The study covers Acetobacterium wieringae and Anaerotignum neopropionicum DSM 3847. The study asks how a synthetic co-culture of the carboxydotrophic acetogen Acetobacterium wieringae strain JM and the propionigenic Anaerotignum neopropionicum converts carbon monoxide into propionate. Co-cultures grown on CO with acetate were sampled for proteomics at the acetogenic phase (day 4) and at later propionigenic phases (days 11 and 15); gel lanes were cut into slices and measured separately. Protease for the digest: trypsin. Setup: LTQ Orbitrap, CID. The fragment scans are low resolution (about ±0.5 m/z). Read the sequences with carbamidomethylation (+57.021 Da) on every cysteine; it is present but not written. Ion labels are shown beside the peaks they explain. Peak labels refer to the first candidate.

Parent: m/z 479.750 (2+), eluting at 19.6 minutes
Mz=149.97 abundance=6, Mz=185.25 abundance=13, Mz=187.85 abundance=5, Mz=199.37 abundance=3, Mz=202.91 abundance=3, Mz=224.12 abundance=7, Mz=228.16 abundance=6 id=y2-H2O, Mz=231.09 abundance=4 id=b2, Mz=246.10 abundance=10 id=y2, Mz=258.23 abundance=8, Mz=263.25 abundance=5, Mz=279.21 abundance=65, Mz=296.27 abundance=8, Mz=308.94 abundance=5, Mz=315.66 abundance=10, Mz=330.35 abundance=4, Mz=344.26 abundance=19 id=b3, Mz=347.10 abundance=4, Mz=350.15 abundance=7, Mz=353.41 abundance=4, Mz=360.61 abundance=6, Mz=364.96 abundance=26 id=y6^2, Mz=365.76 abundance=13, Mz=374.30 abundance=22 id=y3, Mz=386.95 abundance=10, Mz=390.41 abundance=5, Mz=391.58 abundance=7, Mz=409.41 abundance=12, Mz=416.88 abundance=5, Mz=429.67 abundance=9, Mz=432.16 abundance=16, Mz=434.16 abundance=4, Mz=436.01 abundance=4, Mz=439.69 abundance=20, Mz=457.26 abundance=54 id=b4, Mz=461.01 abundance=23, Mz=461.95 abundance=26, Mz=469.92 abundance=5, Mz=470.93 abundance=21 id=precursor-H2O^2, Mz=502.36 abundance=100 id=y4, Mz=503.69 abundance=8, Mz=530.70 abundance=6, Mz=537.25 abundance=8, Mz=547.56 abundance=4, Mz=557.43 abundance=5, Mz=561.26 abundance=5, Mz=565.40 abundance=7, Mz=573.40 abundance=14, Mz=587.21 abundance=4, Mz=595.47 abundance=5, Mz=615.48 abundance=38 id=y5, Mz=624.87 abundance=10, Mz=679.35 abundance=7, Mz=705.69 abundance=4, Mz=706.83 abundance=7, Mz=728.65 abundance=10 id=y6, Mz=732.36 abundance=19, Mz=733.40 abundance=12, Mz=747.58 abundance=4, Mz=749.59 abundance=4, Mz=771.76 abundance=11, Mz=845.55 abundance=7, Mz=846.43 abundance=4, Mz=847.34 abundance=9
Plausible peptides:
#1 DDLIQQAR, 95%
Modified residues: none
Theoretical neutral mass: 957.4880 Da
Matched intensity: 39%
Cleavages seen: 5 of 7
Stretches of unproven order: A7-R8